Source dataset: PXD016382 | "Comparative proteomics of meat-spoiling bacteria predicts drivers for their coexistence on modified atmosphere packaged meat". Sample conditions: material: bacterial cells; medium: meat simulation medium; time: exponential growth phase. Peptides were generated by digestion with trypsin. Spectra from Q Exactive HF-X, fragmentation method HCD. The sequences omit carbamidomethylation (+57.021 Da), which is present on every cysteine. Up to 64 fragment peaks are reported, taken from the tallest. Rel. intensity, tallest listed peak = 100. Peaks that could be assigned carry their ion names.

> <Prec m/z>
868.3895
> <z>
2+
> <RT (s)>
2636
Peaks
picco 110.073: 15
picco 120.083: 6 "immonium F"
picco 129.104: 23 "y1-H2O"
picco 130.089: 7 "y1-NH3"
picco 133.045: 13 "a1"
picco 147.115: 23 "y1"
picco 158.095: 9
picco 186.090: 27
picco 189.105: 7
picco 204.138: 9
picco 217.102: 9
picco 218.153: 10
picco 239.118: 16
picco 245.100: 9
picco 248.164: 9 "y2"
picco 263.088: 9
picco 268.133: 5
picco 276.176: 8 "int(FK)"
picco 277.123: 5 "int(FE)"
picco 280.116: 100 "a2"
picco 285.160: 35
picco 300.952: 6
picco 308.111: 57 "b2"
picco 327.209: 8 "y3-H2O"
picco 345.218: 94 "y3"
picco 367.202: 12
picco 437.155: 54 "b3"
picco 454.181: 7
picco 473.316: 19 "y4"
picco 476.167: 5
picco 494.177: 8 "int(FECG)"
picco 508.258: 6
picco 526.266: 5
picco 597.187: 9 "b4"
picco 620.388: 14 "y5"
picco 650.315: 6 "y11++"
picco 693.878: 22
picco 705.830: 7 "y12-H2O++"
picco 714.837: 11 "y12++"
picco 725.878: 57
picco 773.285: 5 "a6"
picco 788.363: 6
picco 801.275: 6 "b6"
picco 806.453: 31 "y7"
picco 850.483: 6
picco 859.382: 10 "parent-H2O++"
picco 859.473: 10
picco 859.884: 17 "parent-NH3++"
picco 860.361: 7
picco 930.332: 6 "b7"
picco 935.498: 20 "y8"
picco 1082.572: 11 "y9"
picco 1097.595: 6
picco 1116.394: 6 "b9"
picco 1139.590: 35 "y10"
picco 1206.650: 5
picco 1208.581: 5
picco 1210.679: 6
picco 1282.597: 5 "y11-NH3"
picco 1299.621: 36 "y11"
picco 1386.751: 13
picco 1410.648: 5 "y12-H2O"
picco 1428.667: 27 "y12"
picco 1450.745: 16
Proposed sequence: CFECGFEGEFKPTK
Certainty: 0.99
Could also be: none found
Modified residues: only the fixed ones; Calculated monoisotopic mass: 1734.7382 Da; Precursor mass error: +15.1 ppm; Backbone bonds with an ion: 11 of 13; Protein: Anaerobic ribonucleoside-triphosphate reductase (nrdD, A0A291BWD3); Organism: Brochothrix thermosphacta; Order not fixed by the main ion series: C1-F2, G8-E9